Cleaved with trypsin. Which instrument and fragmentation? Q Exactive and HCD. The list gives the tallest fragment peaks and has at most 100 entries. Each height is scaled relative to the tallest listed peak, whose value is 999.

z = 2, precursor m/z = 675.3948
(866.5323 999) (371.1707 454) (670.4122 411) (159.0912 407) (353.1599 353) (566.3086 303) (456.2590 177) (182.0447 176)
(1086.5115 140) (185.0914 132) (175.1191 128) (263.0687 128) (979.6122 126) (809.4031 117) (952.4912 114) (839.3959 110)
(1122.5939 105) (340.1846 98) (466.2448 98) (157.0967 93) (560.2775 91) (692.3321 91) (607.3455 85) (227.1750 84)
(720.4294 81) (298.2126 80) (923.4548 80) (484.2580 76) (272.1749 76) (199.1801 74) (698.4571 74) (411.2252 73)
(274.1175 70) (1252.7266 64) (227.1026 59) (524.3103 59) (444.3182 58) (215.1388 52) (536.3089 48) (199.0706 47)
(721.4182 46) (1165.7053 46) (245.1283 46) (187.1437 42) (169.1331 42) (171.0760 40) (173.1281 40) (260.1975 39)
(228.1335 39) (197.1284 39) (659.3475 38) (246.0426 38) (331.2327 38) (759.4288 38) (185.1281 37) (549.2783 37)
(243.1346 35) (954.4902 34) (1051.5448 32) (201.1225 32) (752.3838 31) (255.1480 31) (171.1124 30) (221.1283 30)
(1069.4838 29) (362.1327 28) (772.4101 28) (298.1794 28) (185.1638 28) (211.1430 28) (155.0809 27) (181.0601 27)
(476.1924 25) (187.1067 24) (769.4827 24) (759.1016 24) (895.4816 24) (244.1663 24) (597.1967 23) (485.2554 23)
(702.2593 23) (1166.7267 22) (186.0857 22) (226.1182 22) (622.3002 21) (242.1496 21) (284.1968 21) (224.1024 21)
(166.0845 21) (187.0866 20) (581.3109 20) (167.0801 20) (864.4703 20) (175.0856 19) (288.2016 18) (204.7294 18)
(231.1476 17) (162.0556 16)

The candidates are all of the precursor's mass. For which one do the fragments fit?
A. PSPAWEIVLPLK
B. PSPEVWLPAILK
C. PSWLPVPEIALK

The answer is C, PSWLPVPEIALK.

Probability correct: 99%
Matched peaks:
y2: 260.1975
y3: 331.2327
y4: 444.3182
y6: 670.4122
y7: 769.4827
y8: 866.5323
y9: 979.6122
y10: 1165.7053
y11: 1252.7266
b2: 185.0914
b3: 371.1707
b4: 484.2580
b5: 581.3109
b2-H2O: 167.0801
b3-H2O: 353.1599
b4-H2O: 466.2448
b7-H2O: 759.4288
a2: 157.0967
a4: 456.2590
int PV-CO: 169.1331
int IA: 185.1281
int PV: 197.1284
int LP: 211.1430
int EI-CO: 215.1388
int PE: 227.1026
int EI: 243.1346
int SW: 274.1175
int IAL: 298.2126
int PEI: 340.1846
int PEIA: 411.2252
int PEIAL: 524.3103
int PVPEI: 536.3089
int PVPEIA: 607.3455
imm. W: 159.0912